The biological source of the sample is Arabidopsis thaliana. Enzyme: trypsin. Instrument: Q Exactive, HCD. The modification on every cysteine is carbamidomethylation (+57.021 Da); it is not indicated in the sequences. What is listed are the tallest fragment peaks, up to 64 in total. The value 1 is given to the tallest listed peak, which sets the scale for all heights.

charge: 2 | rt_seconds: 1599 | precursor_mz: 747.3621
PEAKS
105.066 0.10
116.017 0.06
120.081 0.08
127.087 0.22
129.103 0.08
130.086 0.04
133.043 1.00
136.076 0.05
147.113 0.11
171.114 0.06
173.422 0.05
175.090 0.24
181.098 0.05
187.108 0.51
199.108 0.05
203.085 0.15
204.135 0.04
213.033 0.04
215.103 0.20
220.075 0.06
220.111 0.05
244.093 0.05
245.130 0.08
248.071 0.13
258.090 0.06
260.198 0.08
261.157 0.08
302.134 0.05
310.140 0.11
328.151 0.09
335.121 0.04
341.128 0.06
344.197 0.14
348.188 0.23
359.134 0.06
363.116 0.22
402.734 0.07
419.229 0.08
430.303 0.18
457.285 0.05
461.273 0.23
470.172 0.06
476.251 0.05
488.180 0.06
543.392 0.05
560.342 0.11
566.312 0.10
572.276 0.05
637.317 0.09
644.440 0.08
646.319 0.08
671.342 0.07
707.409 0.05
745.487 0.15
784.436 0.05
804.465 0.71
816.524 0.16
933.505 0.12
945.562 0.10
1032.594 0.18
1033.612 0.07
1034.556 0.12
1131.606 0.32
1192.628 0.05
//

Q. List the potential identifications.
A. AMCPTEPFVLSGGK
Conf.: firm

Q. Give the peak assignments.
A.
- 120.08: imm(F)
- 129.10: y1-H2O
- 130.09: y1-NH3
- 133.04: imm(C(cam))
- 147.11: y1
- 171.11: PT-CO internal
- 175.09: a2
- 181.10: PT-H2O internal
- 187.11: y2-NH3
- 199.11: PT internal
- 203.09: b2
- 204.14: y2
- 245.13: PF internal
- 258.09: CP internal
- 261.16: y3
- 310.14: PTE-H2O internal
- 328.15: PTE internal
- 335.12: a3
- 344.20: PFV internal
- 348.19: y4
- 363.12: b3
- 402.73: y8++
- 457.29: PFVL internal
- 461.27: y5
- 488.18: CPTE internal
- 560.34: y6
- 566.31: y11++
- 572.28: PTEPF internal
- 637.32: y12-H2O++
- 646.32: y12++
- 671.34: PTEPFV internal
- 707.41: y7
- 804.47: y8
- 933.51: y9
- 1034.56: y10
- 1131.61: y11

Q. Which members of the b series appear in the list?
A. b2 and b3.